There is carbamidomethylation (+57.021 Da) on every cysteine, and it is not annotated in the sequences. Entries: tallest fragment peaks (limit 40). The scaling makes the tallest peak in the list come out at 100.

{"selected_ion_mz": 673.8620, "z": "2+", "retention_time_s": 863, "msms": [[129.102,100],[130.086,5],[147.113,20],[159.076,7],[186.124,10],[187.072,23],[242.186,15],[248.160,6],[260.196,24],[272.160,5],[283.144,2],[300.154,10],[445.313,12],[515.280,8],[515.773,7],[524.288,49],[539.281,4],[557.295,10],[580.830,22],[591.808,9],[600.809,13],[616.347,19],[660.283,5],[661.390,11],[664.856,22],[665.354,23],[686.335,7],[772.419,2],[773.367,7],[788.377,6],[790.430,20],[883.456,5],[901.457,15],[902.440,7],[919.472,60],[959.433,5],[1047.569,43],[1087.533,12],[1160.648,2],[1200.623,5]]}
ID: N(+0.98)AIKEESEGKLK
Probability correct: 99%
Modified residues: deamidation on N1 | Theoretical neutral mass: 1345.7089 Da | Error: +0.4 ppm | Share of listed intensity explained: 96% | Bonds covered: 11 of 11 | Measured neutral mass: 1345.709 Da | Order taken from the database: none
Peaks accounted for:
| m/z | ion |
|---|---|
| 129.102 | y1-H2O |
| 919.472 | y8 |
| 524.288 | y9++ |
| 1047.569 | y9 |
| 260.196 | y2 |
| 665.354 | prec-NH3++ |
| 187.072 | b2 |
| 664.856 | prec-H2O++ |
| 580.830 | y10++ |
| 790.430 | y7 |
| 147.113 | y1 |
| 616.347 | y11++ |
| 242.186 | y2-H2O |
| 901.457 | y8-H2O |
| 600.809 | b11++ |
| 1087.533 | b10 |
| 445.313 | y4 |
| 661.390 | y6 |
| 557.295 | b5 |
| 300.154 | b3 |
| 186.124 | int. GK |
| 591.808 | b11-H2O++ |
| 515.280 | y9-H2O++ |
| 159.076 | a2 |
| 686.335 | b6 |
| 902.440 | y8-NH3 |
| 773.367 | b7 |
| 515.773 | y9-NH3++ |
| 959.433 | b9 |
| 130.086 | y1-NH3 |
| 272.160 | a3 |
| 539.281 | b5-H2O |
| 1160.648 | y10 |
| 772.419 | y7-H2O |

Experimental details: Cleavage enzyme: trypsin. The instrument was Q Exactive HF.